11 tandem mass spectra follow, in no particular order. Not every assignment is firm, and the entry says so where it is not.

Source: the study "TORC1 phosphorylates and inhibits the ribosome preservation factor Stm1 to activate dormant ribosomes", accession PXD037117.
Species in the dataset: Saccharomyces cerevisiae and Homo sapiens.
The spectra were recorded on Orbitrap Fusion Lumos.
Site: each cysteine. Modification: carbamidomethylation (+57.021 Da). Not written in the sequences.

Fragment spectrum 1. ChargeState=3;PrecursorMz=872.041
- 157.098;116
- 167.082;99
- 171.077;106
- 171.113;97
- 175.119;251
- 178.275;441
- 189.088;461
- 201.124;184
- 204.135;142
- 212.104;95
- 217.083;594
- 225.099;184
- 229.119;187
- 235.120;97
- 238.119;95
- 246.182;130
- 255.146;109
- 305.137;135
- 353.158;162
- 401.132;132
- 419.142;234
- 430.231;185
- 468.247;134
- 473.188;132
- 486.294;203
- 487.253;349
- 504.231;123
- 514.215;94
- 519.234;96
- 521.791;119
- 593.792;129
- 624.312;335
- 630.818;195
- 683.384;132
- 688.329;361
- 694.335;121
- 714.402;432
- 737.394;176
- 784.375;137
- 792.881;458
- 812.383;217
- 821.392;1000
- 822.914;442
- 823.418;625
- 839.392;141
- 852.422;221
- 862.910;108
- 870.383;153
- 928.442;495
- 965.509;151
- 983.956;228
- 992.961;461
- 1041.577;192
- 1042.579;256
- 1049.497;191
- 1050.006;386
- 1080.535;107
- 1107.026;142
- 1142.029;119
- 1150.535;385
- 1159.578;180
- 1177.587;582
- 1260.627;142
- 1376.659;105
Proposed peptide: no reliable match

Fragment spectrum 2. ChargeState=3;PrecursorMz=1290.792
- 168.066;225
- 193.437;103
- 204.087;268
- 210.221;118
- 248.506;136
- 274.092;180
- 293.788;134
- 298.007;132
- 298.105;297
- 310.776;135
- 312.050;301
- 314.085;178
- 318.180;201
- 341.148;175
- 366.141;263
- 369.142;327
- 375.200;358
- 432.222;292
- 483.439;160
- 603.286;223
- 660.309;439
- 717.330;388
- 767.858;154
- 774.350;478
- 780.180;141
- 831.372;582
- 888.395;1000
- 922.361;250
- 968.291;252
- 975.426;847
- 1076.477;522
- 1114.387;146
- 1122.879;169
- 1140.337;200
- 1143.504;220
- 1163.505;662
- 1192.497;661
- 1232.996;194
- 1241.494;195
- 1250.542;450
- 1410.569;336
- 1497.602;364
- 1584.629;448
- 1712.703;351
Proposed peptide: [Acetyl]-ADS[Phospho]ASES[Phospho]DTDGAGGNSSSSAAMQSSCSSTSGGGGGGGGGGGGGK
P(correct): 0.30
Other possibilities: [Acetyl]-ADS[Phospho]AS[Phospho]ESDTDGAGGNSSSSAAMQSSCSSTSGGGGGGGGGGGGGK (prob. 0.30); [Acetyl]-ADS[Phospho]ASESDT[Phospho]DGAGGNSSSSAAMQSSCSSTSGGGGGGGGGGGGGK (prob. 0.05); [Acetyl]-ADSAS[Phospho]ES[Phospho]DTDGAGGNSSSSAAMQSSCSSTSGGGGGGGGGGGGGK (prob. 0.05)
The site of the modification is ambiguous.
Peak labels for the first candidate: {"888.40": "y14", "975.43": "y15", "1163.51": "y17", "831.37": "y13", "1076.48": "y16", "774.35": "y12", "1250.54": "y18", "1584.63": "y21", "660.31": "y10", "717.33": "y11", "1497.60": "y20", "375.20": "y5", "1712.70": "y22", "1410.57": "y19", "369.14": "b4-H3PO4", "298.11": "b3-H3PO4", "432.22": "y6", "968.29": "b9-H3PO4", "603.29": "y9", "318.18": "y4", "1140.34": "b11-H3PO4"}

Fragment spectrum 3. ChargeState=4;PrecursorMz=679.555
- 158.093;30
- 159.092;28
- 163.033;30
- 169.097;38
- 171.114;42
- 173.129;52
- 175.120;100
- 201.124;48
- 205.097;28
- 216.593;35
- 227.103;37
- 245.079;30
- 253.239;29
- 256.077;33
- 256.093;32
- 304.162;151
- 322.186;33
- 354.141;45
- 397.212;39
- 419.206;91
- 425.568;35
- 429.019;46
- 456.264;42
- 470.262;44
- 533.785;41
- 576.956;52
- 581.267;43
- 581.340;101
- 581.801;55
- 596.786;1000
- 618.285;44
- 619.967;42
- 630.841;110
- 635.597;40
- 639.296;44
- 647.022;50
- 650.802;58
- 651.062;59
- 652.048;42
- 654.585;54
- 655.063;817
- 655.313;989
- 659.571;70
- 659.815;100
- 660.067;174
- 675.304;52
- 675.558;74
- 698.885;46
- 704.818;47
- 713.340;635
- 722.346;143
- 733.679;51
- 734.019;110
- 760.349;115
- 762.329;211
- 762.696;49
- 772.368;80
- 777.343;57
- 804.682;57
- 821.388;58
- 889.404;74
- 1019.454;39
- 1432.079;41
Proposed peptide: no peptide assigned

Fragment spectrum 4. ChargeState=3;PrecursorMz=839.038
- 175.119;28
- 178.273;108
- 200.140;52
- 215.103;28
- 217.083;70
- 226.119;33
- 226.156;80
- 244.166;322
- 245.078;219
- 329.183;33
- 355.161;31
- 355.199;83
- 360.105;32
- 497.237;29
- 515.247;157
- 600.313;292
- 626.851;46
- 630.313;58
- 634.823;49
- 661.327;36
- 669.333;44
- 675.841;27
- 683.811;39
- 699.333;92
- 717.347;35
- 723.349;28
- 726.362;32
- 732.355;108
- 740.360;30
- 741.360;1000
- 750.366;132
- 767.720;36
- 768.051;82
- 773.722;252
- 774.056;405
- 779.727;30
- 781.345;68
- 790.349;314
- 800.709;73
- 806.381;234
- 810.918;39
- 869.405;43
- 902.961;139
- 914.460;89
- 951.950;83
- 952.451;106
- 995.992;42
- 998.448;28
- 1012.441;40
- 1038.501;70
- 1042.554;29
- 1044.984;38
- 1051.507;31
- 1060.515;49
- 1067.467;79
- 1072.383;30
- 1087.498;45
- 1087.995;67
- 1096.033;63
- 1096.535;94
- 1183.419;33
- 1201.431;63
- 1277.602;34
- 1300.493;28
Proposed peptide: KAEGEPQEES[Phospho]PLKS[Phospho]KSQEEPK
P(correct): 0.60
Other possibilities: KAEGEPQEES[Phospho]PLKSKS[Phospho]QEEPK (prob. 0.35)
The site of the modification is ambiguous.
Peak labels for the first candidate: {"244.17": "y2", "806.38": "precursor-H3PO4+++", "515.25": "b5", "952.45": "y16-H3PO4++ M+1", "699.33": "y6-H2O", "914.46": "y8-H3PO4", "951.95": "y16-H3PO4++", "355.20": "y3-H2O", "226.16": "y2-H2O", "1067.47": "b10-H3PO4", "1088.00": "b19-H3PO4++ M+1", "630.31": "y5", "200.14": "b2", "626.85": "y11-H3PO4++", "1087.50": "b19-H3PO4++", "869.41": "b8", "1012.44": "y8", "1044.98": "y18-H3PO4++", "717.35": "y6", "1277.60": "b12-H3PO4", "329.18": "b3", "355.16": "internal EPQ", "740.36": "b7", "1042.55": "y9-H3PO4", "497.24": "b5-H2O", "998.45": "b9", "675.84": "y11++"}

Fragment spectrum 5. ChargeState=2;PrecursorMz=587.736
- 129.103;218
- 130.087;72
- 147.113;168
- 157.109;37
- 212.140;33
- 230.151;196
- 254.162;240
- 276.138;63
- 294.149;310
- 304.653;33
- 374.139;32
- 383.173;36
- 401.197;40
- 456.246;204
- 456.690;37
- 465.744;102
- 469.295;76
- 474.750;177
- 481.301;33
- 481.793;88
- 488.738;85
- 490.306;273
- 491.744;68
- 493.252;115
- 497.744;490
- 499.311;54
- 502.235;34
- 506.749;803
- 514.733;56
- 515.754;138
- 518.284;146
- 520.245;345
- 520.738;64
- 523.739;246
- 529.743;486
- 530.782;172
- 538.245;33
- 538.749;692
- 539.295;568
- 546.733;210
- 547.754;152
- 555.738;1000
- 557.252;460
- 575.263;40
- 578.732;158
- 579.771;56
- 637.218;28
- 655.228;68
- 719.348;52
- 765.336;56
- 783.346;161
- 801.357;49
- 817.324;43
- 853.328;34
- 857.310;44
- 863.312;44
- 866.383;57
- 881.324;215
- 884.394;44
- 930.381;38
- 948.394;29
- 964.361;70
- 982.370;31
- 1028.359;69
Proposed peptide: RPM[Oxidation]SS[Phospho]PEM[Oxidation]K
P(correct): 0.70
Other possibilities: RPM[Oxidation]S[Phospho]SPEM[Oxidation]K (prob. 0.25)
The site of the modification is ambiguous.
Peak labels for the first candidate: {"555.74": "precursor-CH4SO++", "538.75": "precursor-H3PO4++", "557.25": "b5-H3PO4", "520.25": "y4", "294.15": "y2", "254.16": "b2", "129.10": "y1-H2O", "881.32": "b7", "456.25": "y4-CH4SO", "230.15": "y2-CH4SO", "147.11": "y1", "783.35": "b7-H3PO4", "578.73": "precursor-H2O++", "130.09": "y1-NH3", "964.36": "b8-CH4SO", "1028.36": "b8", "655.23": "b5", "276.14": "y2-H2O", "863.31": "b7-H2O", "857.31": "y7-CH4SO", "817.32": "b7-CH4SO", "401.20": "b3", "930.38": "b8-H3PO4", "502.24": "y4-H2O", "853.33": "a7", "374.14": "internal PEM[Oxidation]", "637.22": "b5-H2O"}

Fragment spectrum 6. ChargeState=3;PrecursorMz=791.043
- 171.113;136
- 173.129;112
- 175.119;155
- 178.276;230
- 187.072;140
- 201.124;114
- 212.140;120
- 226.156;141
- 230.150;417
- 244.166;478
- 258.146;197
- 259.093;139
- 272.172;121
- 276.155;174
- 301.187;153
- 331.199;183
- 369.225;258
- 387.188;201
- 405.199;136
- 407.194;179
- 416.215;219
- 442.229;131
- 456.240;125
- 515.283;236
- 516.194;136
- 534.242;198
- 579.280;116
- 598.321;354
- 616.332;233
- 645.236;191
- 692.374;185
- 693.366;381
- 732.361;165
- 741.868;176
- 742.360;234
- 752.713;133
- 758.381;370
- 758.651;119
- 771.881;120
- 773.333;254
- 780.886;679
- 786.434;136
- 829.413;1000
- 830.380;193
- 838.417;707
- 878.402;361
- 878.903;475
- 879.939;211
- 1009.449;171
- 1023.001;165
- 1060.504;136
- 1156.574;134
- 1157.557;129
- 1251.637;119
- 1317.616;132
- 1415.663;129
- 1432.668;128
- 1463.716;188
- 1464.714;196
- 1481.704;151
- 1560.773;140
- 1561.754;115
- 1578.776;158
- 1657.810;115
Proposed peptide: unidentified

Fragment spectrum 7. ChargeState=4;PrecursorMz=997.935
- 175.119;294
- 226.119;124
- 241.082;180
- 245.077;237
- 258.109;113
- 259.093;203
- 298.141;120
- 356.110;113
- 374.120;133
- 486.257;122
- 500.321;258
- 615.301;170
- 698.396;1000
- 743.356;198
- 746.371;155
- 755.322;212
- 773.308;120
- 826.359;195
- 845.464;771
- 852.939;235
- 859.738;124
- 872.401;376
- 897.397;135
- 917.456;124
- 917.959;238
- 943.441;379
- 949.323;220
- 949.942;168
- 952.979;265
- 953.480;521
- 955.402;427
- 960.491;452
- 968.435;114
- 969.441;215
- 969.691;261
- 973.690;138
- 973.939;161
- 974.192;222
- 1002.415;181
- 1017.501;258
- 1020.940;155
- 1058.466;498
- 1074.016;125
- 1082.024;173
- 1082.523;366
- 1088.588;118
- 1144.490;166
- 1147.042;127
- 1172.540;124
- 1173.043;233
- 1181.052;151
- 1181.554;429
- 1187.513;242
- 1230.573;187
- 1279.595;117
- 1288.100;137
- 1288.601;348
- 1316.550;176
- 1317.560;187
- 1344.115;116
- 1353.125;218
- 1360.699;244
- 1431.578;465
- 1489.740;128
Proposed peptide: KVEEEQEADEEDVS[Phospho]EEEAESKEGTNKDFPQNAIR
P(correct): 0.99
Peak labels: {"698.40": "y6", "845.46": "y7", "953.48": "y17++ M+1", "1058.47": "b9", "1431.58": "b12", "960.49": "y8", "943.44": "b8", "872.40": "b7", "1082.52": "y19++ M+1", "1288.60": "y23-H3PO4++ M+1", "175.12": "y1", "952.98": "y17++", "1017.50": "y18++", "1360.70": "y12", "1187.51": "b10", "917.96": "y16++ M+1", "245.08": "internal DE", "852.94": "y15++", "259.09": "internal EE", "743.36": "b6", "1317.56": "b11 M+1", "241.08": "internal EE-H2O", "1316.55": "b11", "1082.02": "y19++", "615.30": "b5", "1181.05": "y21-H3PO4++", "1288.10": "y23-H3PO4++", "374.12": "internal DEE", "1489.74": "y13", "917.46": "y16++", "226.12": "internal PQ", "486.26": "b4", "1088.59": "y9", "258.11": "internal EQ", "356.11": "internal DEE-H2O"}

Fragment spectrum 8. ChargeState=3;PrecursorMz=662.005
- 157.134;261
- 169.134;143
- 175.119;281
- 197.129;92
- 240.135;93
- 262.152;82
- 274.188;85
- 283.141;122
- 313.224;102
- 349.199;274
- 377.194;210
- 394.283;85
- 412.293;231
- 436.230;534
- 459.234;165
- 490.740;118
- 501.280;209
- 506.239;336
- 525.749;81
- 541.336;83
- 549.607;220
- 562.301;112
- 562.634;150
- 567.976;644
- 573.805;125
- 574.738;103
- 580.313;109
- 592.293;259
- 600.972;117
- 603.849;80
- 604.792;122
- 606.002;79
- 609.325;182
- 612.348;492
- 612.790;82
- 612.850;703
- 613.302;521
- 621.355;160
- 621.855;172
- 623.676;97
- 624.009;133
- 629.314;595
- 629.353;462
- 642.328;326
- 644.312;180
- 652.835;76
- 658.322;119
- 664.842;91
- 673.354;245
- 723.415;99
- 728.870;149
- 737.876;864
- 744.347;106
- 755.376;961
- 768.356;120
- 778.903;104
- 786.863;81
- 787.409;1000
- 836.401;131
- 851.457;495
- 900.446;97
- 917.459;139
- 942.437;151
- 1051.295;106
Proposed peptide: AIKVEQATKPSFES[Phospho]GRR
P(correct): 0.55
Other possibilities: AIKVEQATKPS[Phospho]FESGRR (prob. 0.40)
The site of the modification is ambiguous.
Peak labels for the first candidate: {"787.41": "y14-H3PO4++", "737.88": "y13-H3PO4++", "851.46": "y15-H3PO4++", "629.35": "precursor-H3PO4+++", "175.12": "y1", "157.13": "a2", "673.35": "y12-H3PO4++", "412.29": "b4", "609.33": "y11-H3PO4++", "459.23": "y8-H3PO4++", "917.46": "y8-H3PO4", "836.40": "y14++", "573.81": "y10-H3PO4++", "313.22": "b3", "900.45": "y15++", "394.28": "b4-H2O", "541.34": "b5", "786.86": "y13++"}

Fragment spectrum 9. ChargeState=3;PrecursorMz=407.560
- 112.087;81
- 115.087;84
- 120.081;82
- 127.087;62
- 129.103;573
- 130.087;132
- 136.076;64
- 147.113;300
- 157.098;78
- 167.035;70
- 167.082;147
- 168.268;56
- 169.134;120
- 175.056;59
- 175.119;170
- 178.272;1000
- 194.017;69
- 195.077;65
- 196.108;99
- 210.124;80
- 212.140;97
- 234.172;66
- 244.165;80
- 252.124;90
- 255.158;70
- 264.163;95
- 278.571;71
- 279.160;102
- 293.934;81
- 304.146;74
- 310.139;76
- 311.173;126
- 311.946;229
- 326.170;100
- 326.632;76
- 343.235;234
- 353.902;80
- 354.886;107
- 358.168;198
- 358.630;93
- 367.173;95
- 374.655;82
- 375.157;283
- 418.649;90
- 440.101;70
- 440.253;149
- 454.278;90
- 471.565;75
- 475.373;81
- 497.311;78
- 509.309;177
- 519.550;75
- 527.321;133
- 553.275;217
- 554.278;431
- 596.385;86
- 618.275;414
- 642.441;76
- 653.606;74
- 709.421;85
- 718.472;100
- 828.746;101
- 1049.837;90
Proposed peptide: LKATVT[Phospho]PSPVK
P(correct): 0.65
Other possibilities: LKAT[Phospho]VTPSPVK (prob. 0.20); LKATVTPS[Phospho]PVK (prob. 0.10)
The site of the modification is ambiguous.
Peak labels for the first candidate: {"129.10": "y1-H2O", "147.11": "y1", "343.24": "y3", "509.31": "y5-H2O", "527.32": "y5", "130.09": "y1-NH3", "264.16": "y5++", "596.39": "b6-H3PO4", "709.42": "y7-H3PO4", "255.16": "y5-H2O++"}

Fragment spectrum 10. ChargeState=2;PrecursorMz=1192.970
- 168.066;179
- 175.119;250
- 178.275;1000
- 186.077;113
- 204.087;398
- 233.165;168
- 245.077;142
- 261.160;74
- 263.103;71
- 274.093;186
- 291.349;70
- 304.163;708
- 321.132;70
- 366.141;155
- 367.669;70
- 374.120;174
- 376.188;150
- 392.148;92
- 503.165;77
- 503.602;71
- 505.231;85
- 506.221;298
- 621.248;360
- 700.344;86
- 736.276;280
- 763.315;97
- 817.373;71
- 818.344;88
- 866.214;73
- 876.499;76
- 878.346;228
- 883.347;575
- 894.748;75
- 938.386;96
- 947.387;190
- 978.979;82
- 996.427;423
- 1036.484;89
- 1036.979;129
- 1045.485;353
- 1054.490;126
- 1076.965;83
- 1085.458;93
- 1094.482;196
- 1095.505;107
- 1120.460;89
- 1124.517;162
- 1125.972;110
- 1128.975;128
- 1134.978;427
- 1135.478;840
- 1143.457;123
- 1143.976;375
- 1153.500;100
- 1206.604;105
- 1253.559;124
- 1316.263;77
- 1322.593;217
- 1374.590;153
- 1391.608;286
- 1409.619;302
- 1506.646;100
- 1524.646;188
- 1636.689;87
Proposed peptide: LFDEEEDSS[Phospho]EKLFDDSDER
P(correct): 0.75
Other possibilities: LFDEEEDS[Phospho]SEKLFDDSDER (prob. 0.20)
The site of the modification is ambiguous.
Peak labels for the first candidate: {"304.16": "y2", "883.35": "y7", "996.43": "y8", "1143.98": "precursor-H3PO4++", "621.25": "y5", "1409.62": "y12-H3PO4", "506.22": "y4", "736.28": "y6", "175.12": "y1", "878.35": "b7", "1322.59": "y11-H3PO4", "1524.65": "y13-H3PO4", "374.12": "internal DEE", "233.17": "a2", "1124.52": "y9", "376.19": "b3", "245.08": "internal DE", "1253.56": "y10", "763.32": "b6", "392.15": "internal FDE", "505.23": "b4", "503.17": "internal DEEE", "261.16": "b2", "263.10": "internal FD"}

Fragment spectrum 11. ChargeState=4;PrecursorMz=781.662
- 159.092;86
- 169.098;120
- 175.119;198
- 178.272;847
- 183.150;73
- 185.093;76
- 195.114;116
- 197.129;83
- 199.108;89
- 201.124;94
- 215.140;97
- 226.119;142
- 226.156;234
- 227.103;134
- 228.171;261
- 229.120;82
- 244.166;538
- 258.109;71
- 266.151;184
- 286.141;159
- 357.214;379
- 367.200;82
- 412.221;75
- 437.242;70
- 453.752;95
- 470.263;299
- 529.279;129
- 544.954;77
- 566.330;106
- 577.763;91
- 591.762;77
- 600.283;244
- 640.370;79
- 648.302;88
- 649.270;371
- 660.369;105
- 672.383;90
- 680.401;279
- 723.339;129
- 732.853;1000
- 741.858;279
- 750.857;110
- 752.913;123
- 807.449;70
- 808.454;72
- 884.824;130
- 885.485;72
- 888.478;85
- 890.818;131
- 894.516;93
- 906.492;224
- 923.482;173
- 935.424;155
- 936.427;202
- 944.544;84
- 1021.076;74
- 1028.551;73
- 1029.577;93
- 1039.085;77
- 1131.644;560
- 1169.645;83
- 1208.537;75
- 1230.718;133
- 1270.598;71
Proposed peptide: unknown